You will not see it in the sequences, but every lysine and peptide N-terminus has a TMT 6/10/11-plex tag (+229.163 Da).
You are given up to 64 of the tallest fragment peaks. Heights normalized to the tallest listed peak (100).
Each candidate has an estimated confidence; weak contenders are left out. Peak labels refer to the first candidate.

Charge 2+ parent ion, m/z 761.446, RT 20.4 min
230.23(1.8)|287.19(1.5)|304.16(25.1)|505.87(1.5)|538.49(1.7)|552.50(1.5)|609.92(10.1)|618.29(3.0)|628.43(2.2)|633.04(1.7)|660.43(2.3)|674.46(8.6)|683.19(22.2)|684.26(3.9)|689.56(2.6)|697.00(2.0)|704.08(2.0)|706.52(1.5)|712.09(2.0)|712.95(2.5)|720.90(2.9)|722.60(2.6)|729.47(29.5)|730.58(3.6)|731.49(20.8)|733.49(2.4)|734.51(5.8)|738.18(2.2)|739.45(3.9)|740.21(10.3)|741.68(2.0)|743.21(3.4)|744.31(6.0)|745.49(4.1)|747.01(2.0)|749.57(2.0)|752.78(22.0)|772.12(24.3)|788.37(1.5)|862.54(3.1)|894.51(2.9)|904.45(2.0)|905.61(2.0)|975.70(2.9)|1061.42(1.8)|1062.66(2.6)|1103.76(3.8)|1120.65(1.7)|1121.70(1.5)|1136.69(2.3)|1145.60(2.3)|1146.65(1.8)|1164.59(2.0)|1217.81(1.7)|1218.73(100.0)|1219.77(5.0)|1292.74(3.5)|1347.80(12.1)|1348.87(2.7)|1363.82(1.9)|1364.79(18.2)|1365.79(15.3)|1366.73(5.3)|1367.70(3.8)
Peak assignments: {"b6": 1218.73, "y2": 304.16, "p-18^2": 752.78, "b7": 1347.80, "b6^2": 609.92, "b7^2": 674.46, "b2": 734.51, "b6+i": 1219.77, "b5": 1103.76, "b3": 862.54, "b4": 975.70, "b7+i": 1348.87, "y5": 660.43, "y7": 1145.60, "y7+i": 1146.65, "a2": 706.52}
Call: FKQLQDER (prob. 99%)
PTMs: only the fixed ones | Calculated mass: 1520.8717 Da | Matched intensity: 46% | Organism: Homo sapiens | Observed mass: 1520.877 Da

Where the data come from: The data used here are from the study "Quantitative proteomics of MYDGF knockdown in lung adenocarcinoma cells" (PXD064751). In terms of species, the sample is from Homo sapiens. The peptides result from digestion with trypsin. Peptides were fragmented with CID and the spectra were recorded on Orbitrap Fusion Lumos. Fragments were measured at unit resolution, so match them within 0.5 m/z.